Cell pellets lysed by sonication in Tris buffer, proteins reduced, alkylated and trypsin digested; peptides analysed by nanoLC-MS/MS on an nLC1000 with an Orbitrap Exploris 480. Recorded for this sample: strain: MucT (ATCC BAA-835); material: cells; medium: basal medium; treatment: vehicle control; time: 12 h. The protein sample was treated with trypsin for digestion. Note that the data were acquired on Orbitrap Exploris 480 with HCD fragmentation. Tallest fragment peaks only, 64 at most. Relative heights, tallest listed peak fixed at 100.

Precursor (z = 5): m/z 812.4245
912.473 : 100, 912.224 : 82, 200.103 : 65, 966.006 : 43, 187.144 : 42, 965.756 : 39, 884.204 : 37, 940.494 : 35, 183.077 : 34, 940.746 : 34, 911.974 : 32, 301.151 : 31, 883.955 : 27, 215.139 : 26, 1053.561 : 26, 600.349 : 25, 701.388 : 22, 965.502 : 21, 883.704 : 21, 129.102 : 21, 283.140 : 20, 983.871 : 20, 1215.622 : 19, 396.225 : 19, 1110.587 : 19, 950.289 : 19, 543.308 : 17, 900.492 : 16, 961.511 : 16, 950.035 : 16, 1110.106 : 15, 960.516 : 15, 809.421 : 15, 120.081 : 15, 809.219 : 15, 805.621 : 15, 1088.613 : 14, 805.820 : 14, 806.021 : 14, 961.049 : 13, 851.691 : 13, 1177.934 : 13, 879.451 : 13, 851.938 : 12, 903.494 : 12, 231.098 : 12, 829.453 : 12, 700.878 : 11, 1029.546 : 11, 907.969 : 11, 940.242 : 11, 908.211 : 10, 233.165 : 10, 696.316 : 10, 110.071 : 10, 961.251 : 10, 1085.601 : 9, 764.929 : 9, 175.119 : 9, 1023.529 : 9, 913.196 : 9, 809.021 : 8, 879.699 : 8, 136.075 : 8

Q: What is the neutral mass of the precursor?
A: The m/z less the proton mass (1.00728), all multiplied by 5, is 4057.086 Da.

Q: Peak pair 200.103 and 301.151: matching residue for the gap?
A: Between the peaks lies a gap of 101.048, matching threonine (T), for which the residue mass is 101.048.

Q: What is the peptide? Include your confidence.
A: AQTIIENCVHPDYKNILWDYLKLSDGKAQTPQSIR [confident, 99%]

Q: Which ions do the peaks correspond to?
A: imm. H 110.071 | imm. Y 136.075 | y1 175.119 | b2-NH3 183.077 | b2 200.103 | b3-H2O 283.140 | b3 301.151 | b4-H2O 396.225 | y10²⁺ 543.308 | y5 600.349 | y13²⁺ 700.878 | y6 701.388 | y14²⁺ 764.929 | parent-NH3⁵⁺ 809.021 | parent-NH3⁵⁺ isotope 809.219 | parent-NH3⁵⁺ 2nd isotope 809.421 | y7 829.453 | y8 900.492 | y17²⁺ 960.516 | y25³⁺ 983.871 | y26³⁺ 1029.546 | y18²⁺ 1053.561 | y10 1085.601 | y19²⁺ 1110.106 | y30³⁺ 1177.934 | y31³⁺ 1215.622